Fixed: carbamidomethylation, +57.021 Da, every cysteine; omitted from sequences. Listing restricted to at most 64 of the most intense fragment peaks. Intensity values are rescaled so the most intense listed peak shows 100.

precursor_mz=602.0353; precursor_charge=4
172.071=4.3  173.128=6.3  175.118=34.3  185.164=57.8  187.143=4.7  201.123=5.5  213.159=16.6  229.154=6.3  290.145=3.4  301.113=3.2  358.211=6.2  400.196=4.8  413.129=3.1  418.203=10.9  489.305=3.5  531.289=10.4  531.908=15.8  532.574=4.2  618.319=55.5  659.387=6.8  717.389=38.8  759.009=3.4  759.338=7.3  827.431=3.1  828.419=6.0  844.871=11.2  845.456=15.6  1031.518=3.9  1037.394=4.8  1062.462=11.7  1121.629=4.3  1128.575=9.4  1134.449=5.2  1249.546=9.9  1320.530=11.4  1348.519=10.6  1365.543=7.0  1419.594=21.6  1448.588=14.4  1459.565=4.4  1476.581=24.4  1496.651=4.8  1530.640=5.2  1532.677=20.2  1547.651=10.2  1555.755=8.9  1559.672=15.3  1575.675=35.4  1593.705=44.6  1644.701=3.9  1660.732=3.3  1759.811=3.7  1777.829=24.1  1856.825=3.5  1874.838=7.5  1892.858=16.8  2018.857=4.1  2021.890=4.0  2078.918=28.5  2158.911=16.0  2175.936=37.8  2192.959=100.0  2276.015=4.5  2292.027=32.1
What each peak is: no assignments
Peptide call: unassigned

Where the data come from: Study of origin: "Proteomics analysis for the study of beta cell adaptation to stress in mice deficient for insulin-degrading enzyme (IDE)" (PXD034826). Organism(s): Mus musculus. Experimental condition: strain: NOD; material: pancreatic islets. The enzyme used for digestion was trypsin. Instrument = timsTOF. Charge deconvolution was applied to those fragments whose charge was readable.